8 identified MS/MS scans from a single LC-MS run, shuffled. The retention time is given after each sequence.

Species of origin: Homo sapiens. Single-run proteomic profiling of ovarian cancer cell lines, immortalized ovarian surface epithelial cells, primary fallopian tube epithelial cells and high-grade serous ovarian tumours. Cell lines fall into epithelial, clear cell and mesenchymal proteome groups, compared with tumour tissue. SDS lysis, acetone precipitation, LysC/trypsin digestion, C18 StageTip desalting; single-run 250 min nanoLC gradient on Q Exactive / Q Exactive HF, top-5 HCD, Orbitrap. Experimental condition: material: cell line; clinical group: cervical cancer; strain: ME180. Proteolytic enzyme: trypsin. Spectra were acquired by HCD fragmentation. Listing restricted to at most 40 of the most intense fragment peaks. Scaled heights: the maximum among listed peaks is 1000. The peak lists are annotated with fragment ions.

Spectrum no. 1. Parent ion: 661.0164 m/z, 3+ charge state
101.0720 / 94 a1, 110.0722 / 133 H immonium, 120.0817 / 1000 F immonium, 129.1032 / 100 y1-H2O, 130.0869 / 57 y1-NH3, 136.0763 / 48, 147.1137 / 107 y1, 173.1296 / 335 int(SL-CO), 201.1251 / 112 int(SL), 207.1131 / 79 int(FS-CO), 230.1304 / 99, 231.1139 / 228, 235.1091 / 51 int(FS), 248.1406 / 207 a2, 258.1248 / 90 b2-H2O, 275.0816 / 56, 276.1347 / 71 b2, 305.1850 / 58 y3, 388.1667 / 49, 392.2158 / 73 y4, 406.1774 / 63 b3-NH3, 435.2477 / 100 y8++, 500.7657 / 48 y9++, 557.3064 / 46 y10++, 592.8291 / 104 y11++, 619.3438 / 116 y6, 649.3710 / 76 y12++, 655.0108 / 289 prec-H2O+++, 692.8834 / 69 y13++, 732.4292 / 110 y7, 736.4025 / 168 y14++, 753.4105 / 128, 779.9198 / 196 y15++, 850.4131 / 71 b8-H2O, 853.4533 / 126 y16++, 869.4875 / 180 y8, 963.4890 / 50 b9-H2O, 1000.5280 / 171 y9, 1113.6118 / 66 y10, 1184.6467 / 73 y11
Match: QFFSSSLALMHINLSGTK [0.99]
Retention time: 207.4 min

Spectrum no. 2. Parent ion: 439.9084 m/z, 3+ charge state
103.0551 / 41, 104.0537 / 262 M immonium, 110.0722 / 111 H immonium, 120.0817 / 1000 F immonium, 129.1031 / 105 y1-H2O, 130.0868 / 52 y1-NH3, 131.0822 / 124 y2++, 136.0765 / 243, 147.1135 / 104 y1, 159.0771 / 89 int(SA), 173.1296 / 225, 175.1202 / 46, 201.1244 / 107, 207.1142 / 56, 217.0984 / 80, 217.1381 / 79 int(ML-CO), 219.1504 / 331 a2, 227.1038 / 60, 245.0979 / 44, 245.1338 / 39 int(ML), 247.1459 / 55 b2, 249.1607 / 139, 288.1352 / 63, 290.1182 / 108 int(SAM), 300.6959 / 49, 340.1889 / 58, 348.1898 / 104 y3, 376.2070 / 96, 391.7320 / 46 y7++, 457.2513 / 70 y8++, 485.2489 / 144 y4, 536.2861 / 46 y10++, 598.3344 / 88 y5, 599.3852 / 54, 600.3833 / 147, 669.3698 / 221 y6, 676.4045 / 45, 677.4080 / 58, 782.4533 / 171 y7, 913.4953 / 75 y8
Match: VFSAMLAIHSNK [0.99]
Retention time: 114.4 min

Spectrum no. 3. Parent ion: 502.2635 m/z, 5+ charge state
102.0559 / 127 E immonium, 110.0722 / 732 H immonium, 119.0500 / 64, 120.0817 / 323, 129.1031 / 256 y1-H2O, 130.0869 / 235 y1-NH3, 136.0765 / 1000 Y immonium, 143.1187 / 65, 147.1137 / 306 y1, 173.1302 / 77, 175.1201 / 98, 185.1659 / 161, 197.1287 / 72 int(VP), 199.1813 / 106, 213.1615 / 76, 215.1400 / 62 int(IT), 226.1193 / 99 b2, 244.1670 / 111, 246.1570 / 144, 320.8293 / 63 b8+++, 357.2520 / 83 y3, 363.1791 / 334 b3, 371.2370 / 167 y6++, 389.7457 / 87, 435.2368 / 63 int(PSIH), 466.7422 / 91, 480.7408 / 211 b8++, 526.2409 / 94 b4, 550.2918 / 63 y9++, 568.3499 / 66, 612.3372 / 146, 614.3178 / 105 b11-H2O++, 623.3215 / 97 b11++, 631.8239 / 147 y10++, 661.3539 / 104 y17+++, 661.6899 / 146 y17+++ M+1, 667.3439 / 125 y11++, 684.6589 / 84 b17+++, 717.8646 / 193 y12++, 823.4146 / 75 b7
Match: PQHYPSIHITAYENDERVPLK [0.99]
Retention time: 121.9 min

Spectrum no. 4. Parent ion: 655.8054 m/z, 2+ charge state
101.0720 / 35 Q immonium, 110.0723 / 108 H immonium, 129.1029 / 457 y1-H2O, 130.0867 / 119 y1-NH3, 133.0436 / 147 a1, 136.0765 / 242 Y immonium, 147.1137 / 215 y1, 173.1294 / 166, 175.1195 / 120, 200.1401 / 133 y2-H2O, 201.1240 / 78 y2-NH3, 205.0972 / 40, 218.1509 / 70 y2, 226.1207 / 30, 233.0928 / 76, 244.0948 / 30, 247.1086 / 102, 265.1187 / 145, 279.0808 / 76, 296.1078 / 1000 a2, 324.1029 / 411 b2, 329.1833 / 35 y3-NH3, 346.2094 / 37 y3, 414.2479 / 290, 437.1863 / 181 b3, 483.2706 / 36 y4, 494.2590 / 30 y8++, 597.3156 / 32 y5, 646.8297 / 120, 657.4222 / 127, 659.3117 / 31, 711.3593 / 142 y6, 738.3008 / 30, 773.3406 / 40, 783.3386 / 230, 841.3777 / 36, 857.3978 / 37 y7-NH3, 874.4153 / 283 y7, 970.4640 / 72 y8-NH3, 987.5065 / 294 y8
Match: C(cam)YLYNNHQAK [0.99]
Retention time: 35.1 min

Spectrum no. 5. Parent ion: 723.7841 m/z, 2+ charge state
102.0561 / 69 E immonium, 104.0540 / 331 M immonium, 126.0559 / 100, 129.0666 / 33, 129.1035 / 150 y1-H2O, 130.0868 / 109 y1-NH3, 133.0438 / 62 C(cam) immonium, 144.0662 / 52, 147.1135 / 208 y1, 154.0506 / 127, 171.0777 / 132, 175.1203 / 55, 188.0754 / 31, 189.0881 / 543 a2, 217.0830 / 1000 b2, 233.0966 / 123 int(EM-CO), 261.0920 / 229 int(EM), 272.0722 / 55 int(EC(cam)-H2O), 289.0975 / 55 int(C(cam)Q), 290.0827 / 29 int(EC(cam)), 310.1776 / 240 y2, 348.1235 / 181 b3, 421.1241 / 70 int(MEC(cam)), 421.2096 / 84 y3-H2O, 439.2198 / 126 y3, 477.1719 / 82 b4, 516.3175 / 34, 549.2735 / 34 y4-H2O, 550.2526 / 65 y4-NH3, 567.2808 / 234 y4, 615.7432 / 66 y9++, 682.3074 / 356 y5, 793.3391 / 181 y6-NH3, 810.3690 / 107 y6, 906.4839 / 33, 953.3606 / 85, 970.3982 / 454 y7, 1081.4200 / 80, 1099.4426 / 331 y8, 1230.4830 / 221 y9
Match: SEMEC(cam)QN(deam)QEYK [0.98]
Retention time: 32.2 min

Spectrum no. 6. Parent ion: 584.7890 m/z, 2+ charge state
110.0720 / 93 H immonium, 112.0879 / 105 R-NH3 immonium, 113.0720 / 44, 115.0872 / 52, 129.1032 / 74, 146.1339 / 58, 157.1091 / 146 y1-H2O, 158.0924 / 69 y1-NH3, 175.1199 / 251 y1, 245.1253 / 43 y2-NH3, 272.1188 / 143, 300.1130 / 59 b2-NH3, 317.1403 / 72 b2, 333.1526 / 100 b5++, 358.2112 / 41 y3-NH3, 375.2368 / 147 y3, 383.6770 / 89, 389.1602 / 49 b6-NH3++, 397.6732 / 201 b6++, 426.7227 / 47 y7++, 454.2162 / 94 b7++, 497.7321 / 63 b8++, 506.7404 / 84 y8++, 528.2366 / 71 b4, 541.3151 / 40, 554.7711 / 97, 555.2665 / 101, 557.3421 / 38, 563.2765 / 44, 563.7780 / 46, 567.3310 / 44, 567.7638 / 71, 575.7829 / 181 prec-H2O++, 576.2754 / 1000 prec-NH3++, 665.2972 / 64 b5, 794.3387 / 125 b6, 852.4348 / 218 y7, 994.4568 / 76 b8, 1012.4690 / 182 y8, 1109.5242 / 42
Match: RC(cam)PNHELSR [0.99]
Retention time: 17.2 min

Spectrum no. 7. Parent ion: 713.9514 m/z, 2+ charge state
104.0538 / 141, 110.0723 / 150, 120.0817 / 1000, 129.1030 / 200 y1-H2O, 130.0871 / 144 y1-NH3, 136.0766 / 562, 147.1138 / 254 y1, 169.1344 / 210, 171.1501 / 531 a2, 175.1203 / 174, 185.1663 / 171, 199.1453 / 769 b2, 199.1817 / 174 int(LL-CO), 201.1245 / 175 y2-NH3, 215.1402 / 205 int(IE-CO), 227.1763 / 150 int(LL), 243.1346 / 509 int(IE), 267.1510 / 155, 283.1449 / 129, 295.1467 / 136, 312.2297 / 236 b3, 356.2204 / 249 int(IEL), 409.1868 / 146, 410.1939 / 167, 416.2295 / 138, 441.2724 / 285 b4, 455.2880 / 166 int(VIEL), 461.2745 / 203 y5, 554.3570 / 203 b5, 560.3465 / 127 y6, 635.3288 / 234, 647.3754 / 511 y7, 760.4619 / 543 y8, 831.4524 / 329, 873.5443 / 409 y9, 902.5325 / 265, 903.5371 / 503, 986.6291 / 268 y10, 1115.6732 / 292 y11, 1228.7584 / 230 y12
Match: VVIELLLSVSGVAK [0.99]
Retention time: 234.8 min

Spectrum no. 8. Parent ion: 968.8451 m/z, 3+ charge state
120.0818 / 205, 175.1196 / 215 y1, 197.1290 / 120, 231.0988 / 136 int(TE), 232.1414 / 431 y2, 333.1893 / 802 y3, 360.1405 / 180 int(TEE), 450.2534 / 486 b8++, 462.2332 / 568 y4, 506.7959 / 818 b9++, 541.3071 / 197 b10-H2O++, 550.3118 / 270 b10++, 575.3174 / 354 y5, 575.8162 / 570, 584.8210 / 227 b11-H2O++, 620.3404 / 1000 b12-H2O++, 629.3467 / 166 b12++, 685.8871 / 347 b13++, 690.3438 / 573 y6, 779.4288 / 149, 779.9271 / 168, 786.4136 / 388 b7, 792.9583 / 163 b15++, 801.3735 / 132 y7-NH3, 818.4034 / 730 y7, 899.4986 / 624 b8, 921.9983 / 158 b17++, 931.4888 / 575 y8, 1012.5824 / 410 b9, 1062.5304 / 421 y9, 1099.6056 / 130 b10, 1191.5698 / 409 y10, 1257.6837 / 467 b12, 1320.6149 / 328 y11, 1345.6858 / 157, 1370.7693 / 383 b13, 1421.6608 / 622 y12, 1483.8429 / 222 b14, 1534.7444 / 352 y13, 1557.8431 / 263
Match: RQITASELLSSAIITEEMLQDLETGR [0.99]
Retention time: 244.9 min